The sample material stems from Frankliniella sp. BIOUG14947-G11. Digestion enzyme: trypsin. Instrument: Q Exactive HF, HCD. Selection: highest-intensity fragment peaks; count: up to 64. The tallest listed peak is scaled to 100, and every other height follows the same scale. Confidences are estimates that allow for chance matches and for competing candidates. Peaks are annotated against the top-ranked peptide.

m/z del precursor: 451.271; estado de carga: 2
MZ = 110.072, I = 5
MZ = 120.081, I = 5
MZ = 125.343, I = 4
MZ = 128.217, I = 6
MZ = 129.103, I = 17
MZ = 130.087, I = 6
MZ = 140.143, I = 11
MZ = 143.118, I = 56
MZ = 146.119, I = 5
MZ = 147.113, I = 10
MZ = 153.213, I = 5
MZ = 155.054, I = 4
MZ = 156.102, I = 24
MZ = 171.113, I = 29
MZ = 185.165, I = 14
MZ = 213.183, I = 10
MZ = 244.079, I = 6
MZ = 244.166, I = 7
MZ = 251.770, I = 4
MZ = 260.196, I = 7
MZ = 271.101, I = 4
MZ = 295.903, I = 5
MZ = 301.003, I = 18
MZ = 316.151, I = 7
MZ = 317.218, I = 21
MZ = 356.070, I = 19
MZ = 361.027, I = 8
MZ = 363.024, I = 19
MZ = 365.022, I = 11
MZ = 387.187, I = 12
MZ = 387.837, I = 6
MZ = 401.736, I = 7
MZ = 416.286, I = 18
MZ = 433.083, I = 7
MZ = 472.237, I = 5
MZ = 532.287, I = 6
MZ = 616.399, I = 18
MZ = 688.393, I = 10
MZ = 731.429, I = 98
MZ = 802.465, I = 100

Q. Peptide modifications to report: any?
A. Yep: lactylation on K4.

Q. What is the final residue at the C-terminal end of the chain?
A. That is lysine (K).

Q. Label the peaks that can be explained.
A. {"147.113": "y1 +K", "260.196": "y2 +L", "317.218": "y3 +G", "416.286": "y4 +V", "616.399": "y5 +K[Lactyl]", "731.429": "y6 +D", "802.465": "y7 +A", "401.736": "y7^2+", "171.113": "b2 +VA", "129.103": "y1-18", "130.087": "y1-17", "143.118": "a2", "316.151": "int DK[Lactyl]", "387.187": "int ADK[Lactyl]", "472.237": "int DK[Lactyl]VG"}

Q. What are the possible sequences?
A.
1. VADK[Lactyl]VGLK - 90%